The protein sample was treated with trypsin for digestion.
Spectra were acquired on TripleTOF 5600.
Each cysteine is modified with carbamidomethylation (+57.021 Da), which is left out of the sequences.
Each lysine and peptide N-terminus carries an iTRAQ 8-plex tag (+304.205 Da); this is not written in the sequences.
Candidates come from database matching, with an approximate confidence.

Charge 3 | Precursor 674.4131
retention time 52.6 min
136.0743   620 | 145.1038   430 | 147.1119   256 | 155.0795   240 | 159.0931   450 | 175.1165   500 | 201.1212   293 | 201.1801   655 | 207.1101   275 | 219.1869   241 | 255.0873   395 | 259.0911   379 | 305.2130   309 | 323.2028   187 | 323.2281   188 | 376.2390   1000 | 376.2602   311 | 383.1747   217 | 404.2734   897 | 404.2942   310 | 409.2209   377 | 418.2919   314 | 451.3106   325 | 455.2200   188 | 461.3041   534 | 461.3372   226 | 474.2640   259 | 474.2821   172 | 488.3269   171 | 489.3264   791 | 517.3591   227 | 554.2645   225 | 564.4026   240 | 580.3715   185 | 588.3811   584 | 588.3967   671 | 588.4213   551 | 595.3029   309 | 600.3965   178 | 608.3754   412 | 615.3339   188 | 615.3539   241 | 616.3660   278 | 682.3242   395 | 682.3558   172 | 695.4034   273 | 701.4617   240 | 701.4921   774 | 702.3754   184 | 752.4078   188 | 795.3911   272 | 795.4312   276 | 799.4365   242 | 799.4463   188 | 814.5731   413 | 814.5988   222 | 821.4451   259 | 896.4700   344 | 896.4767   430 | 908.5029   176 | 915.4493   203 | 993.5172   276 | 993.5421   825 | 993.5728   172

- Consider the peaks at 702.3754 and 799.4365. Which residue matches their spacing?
  Measured gap 97.0611 versus residue mass 97.0528: a match to proline (P).

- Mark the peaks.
  175.1165 = y1, 305.2130 = intact tag, 461.3372 = a2, 474.2640 = y4, 489.3264 = b2, 588.3967 = b3, 701.4921 = b4, 702.3754 = y6, 799.4365 = y7, 814.5731 = b5, 896.4767 = y8, 993.5421 = y9

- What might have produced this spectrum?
  * AIVLLITPPPIDEVAR: almost certain

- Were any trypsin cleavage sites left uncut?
  Missed sites: 0.

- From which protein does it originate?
  Uncharacterized protein (Ahy_B03g063129, A0A444ZWR9), residues 118 to 133; it is shared, with other genes numbering 1.

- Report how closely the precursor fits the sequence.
  Calculated m/z 674.4152 implies an error of -3.2 ppm.